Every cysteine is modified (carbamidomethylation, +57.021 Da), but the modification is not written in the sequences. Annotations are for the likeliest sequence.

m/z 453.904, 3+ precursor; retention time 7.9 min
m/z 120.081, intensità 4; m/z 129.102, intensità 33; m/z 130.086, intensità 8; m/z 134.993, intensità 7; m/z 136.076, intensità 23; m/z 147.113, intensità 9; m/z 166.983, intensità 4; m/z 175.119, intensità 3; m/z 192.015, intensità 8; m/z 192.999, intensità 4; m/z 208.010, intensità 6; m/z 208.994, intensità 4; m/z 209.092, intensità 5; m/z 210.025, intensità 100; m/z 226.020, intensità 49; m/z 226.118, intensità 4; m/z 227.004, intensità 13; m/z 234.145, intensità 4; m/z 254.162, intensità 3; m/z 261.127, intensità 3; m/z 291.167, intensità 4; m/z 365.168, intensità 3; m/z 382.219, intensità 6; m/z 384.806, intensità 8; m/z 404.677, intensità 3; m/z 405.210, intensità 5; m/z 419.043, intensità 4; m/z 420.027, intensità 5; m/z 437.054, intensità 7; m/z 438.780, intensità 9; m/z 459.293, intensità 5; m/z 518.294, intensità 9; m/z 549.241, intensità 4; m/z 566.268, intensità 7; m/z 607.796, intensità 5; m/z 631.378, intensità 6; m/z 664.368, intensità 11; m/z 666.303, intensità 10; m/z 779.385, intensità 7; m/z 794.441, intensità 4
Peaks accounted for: y1+ +K 147.113 | y2+ +S 234.145 | y3+ +G 291.167 | y4+ +N 405.210 | y5+ +L 518.294 | y6+ +I 631.378 | y7+ +Y 794.441 | b5+ 566.268 | b6++ +Y 365.168 | y1-H2O+ 129.102 | y1-NH3+ 130.086 | y11-NH3++ 607.796 | b2-H2O++ 120.081 | b5-NH3+ 549.241 | imm Y 136.076
Best hit: KQGDHYILNGSK [99%]
Formula: C59H94N18O19
Theoretical neutral mass: 1358.6943 Da
Backbone bonds with an ion: 7 of 11
Species: Homo sapiens
Neutral mass: 1358.690 Da

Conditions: This sample is of Homo sapiens origin. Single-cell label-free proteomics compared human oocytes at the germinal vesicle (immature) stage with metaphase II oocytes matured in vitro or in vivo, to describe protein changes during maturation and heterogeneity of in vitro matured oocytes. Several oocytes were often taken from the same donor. The digest was prepared with trypsin. These are HCD spectra acquired on Q Exactive HF.